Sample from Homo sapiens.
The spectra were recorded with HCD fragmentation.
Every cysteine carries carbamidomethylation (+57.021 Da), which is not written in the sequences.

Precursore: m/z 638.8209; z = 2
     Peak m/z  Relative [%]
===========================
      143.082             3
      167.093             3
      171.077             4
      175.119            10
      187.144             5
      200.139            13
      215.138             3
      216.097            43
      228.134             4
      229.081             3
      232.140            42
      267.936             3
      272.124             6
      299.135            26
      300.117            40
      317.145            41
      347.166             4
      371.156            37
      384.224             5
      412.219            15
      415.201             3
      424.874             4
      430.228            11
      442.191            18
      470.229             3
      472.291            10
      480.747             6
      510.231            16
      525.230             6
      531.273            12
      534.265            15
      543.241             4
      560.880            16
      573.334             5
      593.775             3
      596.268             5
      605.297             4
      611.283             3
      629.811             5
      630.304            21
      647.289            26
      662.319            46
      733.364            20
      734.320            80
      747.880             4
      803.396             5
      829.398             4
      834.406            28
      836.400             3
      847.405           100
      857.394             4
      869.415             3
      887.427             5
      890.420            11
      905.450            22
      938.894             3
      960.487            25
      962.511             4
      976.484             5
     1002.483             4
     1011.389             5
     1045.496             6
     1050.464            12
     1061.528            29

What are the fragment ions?
m/z 175.119: y1
m/z 232.140: y2
m/z 347.166: y3
m/z 510.231: y4
m/z 647.289: y5
m/z 734.320: y6
m/z 847.405: y7
m/z 960.487: y8
m/z 480.747: y8++
m/z 1061.528: y9
m/z 531.273: y9++
m/z 216.097: b2
m/z 317.145: b3
m/z 430.228: b4
m/z 1045.496: b9
m/z 829.398: y7-H2O
m/z 415.201: y7-H2O++
m/z 299.135: b3-H2O
m/z 300.117: b3-NH3
m/z 412.219: b4-H2O
m/z 629.811: p-H2O++
m/z 630.304: p-NH3++
m/z 187.144: TI-CO internal
m/z 215.138: TI internal

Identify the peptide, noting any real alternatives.
TNTIISHYDGR
P(correct): 99%

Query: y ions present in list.
y1, y2, y3, y4, y5, y6, y7, y8 and y9.

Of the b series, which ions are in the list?
b2, b3, b4 and b9.